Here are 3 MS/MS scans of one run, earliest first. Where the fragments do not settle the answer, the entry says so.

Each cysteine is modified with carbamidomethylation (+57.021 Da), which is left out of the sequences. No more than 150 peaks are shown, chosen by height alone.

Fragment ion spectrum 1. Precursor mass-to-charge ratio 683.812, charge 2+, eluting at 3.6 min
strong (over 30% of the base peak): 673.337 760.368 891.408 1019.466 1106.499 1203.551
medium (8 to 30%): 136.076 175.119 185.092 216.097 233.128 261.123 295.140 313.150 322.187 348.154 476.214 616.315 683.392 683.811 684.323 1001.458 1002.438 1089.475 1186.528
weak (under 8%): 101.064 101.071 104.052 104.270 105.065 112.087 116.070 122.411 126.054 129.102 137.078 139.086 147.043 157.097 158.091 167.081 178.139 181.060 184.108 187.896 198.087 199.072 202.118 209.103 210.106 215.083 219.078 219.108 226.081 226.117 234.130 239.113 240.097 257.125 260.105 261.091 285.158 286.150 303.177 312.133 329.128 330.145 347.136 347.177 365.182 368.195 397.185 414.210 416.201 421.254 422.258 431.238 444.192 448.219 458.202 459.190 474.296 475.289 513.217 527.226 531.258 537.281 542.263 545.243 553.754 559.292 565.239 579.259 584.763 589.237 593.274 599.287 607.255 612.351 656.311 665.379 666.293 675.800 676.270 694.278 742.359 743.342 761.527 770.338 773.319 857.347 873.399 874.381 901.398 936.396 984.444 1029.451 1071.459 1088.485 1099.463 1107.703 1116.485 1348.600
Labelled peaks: -
Shortlist: no peptide assigned

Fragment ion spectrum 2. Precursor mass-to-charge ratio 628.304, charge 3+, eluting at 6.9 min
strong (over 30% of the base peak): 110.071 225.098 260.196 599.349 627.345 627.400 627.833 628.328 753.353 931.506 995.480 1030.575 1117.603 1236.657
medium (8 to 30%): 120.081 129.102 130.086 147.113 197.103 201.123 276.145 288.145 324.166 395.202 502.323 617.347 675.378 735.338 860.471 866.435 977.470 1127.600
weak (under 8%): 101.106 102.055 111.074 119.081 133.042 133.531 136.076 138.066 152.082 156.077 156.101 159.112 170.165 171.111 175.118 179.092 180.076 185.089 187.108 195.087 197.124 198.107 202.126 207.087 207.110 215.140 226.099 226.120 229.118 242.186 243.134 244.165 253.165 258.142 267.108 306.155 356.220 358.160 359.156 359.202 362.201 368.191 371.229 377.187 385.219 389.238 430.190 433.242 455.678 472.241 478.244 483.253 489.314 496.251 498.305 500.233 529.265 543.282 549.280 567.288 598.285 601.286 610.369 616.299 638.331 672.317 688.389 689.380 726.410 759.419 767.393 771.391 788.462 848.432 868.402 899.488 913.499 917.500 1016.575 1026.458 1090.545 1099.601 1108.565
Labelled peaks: -
Shortlist: no peptide assigned

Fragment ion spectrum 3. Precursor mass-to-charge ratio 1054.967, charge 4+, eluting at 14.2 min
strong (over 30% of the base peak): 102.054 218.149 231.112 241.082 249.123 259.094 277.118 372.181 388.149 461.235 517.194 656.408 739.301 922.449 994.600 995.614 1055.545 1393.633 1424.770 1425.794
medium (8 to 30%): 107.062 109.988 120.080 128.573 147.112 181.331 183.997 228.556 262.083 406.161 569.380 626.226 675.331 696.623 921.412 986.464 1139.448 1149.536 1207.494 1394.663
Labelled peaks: -
Shortlist: unidentified

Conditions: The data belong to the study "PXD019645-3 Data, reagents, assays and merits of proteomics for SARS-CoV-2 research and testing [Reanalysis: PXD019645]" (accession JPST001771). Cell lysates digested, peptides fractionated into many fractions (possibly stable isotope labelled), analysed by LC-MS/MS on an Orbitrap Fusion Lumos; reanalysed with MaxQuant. Recorded for this sample: material: cells. Enzymatic digestion was performed using trypsin. Instrument for these spectra: Orbitrap Fusion Lumos.